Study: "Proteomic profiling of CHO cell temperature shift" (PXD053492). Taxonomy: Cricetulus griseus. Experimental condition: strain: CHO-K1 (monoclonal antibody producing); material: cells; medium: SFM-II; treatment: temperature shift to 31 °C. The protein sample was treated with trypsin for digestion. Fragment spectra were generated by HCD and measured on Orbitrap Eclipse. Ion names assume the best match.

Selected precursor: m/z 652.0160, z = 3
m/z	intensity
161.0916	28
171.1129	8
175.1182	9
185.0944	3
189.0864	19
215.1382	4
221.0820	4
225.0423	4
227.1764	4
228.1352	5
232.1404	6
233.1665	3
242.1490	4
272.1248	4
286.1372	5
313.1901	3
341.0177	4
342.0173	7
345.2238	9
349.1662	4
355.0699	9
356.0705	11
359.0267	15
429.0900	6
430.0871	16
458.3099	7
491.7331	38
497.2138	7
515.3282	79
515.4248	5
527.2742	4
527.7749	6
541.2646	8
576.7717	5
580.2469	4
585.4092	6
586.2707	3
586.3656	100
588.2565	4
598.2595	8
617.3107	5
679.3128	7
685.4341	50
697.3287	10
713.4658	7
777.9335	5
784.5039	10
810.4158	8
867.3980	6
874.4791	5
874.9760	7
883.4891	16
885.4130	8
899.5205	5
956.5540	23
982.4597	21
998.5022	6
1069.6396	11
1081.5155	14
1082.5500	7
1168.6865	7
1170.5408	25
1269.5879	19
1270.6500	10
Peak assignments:
175.1182 y1 +R
232.1404 y2 +G
345.2238 y3 +L
458.3099 y4 +L
515.3282 y5 +G
586.3656 y6 +A
685.4341 y7 +V
784.5039 y8 +V
899.5205 y9 +D
956.5540 y10 +G
1069.6396 y11 +I
1168.6865 y12 +V
883.4891 y17^2
189.0864 b2 +ST
286.1372 b3 +P
885.4130 b8
998.5022 b9 +I
1170.5408 b11 +GD
1269.5879 b12 +V
874.4791 y17-18^2
874.9760 y17-17^2
867.3980 b8-18
576.7717 b11-18^2
161.0916 a2
171.1129 int IG
227.1764 int LL
228.1352 int VAG
242.1490 int AGL
272.1248 int GDV
497.2138 int PDFH
598.2595 int PDFHT
697.3287 int PDFHTV
First choice: STPDFHTVIGDVVAGLLGR (very high)
PTMs: none
Theoretical neutral mass: 1953.0320 Da
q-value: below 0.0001
Observed mass: 1953.026 Da
Order not fixed by the main ion series: S1-T2, D4-T7